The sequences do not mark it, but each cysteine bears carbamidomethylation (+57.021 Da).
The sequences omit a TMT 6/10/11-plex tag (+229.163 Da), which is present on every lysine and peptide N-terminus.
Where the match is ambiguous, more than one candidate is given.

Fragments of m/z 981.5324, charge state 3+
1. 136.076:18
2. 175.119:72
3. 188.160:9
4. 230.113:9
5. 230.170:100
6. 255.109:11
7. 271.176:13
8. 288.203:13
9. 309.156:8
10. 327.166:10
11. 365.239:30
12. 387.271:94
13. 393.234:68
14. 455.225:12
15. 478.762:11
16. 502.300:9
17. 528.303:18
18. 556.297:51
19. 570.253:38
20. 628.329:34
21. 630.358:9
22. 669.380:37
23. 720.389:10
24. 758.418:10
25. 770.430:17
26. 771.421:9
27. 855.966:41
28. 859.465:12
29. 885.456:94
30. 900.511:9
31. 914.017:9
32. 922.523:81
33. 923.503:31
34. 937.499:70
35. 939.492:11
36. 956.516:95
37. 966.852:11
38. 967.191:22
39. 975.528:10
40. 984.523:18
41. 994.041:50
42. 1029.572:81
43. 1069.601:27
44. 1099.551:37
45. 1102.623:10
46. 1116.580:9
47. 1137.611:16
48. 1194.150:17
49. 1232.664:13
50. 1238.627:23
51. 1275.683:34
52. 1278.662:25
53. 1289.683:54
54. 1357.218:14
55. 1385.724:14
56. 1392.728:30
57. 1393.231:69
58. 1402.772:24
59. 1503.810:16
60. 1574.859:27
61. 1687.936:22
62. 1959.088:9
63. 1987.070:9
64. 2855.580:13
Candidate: YYLTDVDRIATLGYLPTQQDVLR
Probability: 99%
Could also be: -
PTMs: only the fixed ones
Calculated mass: 2941.5752 Da
Error: +0.1 ppm
Intensity explained: 86%
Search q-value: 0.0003
Observed mass: 2941.575 Da
Annotated peaks: 136.076 is Y immonium | 175.119 is y(1) | 230.113 is internal TQ | 230.170 is cleaved tag | 271.176 is y(2)-NH3 | 288.203 is y(2) | 309.156 is internal PTQ-H2O | 327.166 is internal PTQ | 365.239 is a(1) | 387.271 is y(3) | 393.234 is b(1) | 455.225 is internal PTQQ | 478.762 is y(8)++ | 502.300 is y(4) | 528.303 is a(2) | 556.297 is b(2) | 570.253 is internal PTQQD | 628.329 is b(8)++ | 630.358 is y(5) | 669.380 is b(3) | 720.389 is b(10)++ | 758.418 is y(6) | 770.430 is b(4) | 855.966 is b(13)++ | 859.465 is y(7) | 885.456 is b(5) | 914.017 is y(16)-NH3++ | 922.523 is y(16)++ | 937.499 is b(14)++ | 939.492 is y(8)-NH3 | 956.516 is y(8) | 975.528 is prec-H2O+++ | 984.523 is b(6) | 994.041 is b(15)++ | 1029.572 is y(18)++ | 1069.601 is y(9) | 1099.551 is b(7) | 1137.611 is y(20)++ | 1194.150 is y(21)++ | 1232.664 is y(10) | 1238.627 is b(8)-NH3 | 1275.683 is y(22)++ | 1278.662 is b(20)++ | 1289.683 is y(11) | 1402.772 is y(12) | 1503.810 is y(13) | 1574.859 is y(14) | 1687.936 is y(15) | 1959.088 is a(15) | 1987.070 is b(15)

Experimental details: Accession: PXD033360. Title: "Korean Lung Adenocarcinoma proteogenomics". organism=Homo sapiens. Experimental condition: material: lung tissue; clinical group: never-smoker lung adenocarcinoma without EGFR or ALK alteration; extract: tryptic peptides, high-pH reversed-phase fraction, global proteome; fraction: 8. Protein digestion was performed with trypsin. Which instrument and fragmentation? Q Exactive and HCD.